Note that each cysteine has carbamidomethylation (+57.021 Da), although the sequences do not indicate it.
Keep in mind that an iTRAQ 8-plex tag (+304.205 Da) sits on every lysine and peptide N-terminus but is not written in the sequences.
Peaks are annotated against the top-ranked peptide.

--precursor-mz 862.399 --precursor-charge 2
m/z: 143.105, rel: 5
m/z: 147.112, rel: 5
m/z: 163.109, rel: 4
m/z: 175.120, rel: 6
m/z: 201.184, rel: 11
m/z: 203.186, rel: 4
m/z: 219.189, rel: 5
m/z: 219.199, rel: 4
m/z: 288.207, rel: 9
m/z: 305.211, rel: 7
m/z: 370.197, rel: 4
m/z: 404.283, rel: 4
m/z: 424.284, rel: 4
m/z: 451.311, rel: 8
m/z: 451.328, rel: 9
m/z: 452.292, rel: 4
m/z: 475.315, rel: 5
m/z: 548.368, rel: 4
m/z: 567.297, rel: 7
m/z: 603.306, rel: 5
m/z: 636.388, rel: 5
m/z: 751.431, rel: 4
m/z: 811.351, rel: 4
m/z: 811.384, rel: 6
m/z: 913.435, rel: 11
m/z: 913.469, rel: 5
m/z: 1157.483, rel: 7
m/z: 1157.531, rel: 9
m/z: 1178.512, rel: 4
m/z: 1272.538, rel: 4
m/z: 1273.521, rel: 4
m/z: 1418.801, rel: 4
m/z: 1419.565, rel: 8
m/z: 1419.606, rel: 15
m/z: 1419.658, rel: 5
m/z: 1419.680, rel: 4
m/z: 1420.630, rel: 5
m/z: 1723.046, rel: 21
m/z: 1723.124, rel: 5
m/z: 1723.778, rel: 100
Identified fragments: 175.120 [y1+], 288.207 [y2+], 305.211 [cleaved tag], 424.284 [a1+], 567.297 [b2+], 603.306 [y5+], 811.384 [b4+], 913.435 [y7+], 1157.531 [y9+], 1178.512 [b7+], 1272.538 [y10+]
ID: FDEDFYGEELR (prob. 99%)
Modifications: only the fixed ones; Chemical formula: C71[13C]7H110N17[15N]O26; Explained intensity: 21%; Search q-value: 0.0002; Precursor neutral mass: 1722.783 Da; Residues the ladder does not order: E3-D4, F5-Y6

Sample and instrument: The sample was prepared from Arachis hypogaea. Experimental condition: run type: fraction series; material: shell; extract: high-pH reversed-phase peptide fraction; itraq channels: mixed treatment conditions. The peptides come from proteins digested with trypsin. The mass spectrometer used for acquisition was TripleTOF 5600.